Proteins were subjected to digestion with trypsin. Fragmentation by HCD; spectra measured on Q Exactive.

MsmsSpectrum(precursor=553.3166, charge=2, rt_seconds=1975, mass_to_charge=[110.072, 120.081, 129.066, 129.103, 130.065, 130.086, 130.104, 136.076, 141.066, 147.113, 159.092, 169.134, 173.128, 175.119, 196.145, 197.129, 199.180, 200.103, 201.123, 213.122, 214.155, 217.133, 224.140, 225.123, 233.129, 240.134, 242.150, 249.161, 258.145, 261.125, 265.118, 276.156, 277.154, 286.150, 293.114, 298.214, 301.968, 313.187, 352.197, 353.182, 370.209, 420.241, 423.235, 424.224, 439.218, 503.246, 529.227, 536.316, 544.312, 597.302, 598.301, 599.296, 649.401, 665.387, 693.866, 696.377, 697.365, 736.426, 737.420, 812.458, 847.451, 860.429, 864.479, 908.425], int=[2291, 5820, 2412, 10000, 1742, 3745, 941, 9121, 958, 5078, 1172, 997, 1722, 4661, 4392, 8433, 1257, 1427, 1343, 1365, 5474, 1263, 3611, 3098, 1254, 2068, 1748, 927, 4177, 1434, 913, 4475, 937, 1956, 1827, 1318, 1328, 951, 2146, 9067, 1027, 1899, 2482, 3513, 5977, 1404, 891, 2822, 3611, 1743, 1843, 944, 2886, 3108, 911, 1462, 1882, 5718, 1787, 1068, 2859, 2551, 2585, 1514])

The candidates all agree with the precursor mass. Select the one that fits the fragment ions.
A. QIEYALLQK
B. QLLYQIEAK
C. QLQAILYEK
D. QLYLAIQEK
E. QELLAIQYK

C, that is, QLQAILYEK.

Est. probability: 99%
Interpreted peaks:
129.103  y_1-H2O
130.086  y_1-NH3
130.104  y_1-H2O M+1
136.076  imm. Y
147.113  y_1
200.103  QA internal
214.155  a_2
224.140  b_2-H2O
225.123  b_2-NH3
242.150  b_2
249.161  LY-CO internal
258.145  y_2-H2O
265.118  YE-CO internal
276.156  y_2
277.154  LY internal
293.114  YE internal
298.214  AIL internal
313.187  LQA internal
352.197  b_3-H2O
353.182  b_3-NH3
370.209  b_3
423.235  b_4-H2O
424.224  b_4-NH3
439.218  y_3
536.316  b_5-H2O
544.312  p-H2O^2
649.401  b_6-H2O
665.387  y_5
736.426  y_6
847.451  y_7-NH3
864.479  y_7